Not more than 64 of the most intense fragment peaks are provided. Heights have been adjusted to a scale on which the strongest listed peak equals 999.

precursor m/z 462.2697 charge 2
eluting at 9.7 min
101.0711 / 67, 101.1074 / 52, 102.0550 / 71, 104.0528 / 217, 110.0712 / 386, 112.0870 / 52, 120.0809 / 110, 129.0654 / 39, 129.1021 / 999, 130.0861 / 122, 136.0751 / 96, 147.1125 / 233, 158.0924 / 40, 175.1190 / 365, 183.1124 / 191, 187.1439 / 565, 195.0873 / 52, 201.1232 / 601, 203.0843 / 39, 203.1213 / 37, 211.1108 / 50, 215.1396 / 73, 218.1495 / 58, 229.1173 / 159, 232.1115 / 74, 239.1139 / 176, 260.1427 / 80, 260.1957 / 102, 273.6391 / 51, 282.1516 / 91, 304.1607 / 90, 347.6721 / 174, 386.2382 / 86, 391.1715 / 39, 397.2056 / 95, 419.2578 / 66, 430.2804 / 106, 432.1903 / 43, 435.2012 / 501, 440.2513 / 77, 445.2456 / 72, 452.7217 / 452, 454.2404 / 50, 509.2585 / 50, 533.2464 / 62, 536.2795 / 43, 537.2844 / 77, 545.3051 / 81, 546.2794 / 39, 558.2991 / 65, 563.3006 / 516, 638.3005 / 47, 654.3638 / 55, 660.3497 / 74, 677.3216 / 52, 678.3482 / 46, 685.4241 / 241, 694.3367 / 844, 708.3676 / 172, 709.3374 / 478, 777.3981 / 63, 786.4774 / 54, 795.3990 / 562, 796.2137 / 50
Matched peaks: 147.1125 y1 +K; 685.4241 y7; 786.4774 y8 +T; 239.1139 b2 +HT; 304.1607 b6 2+; 678.3482 b7 +A; 129.1021 y1-H2O; 130.0861 y1-NH3; 660.3497 b7-H2O; 101.1074 immonium K; 110.0712 immonium H
Proposed sequence: HTPTGIAVK
Certainty: 90%
Also possible: none
Modified residues: none
Formula: C41H70N12O12
Precursor mass error: +1.3 ppm
Bond coverage: 5 of 8
Protein match: Peptide chain release factor (Amuc_1739, B2UMK1)
Position in protein: 50-58
Organism: Akkermansia muciniphila

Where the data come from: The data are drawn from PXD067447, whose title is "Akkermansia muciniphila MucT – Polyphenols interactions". The sample was prepared from Akkermansia muciniphila ATCC BAA-835. The sample: strain: MucT (ATCC BAA-835); material: cells; medium: basal medium; treatment: vehicle control; time: 21 h. Proteins were proteolysed with trypsin. Fragmentation by HCD; spectra measured on Orbitrap Exploris 480.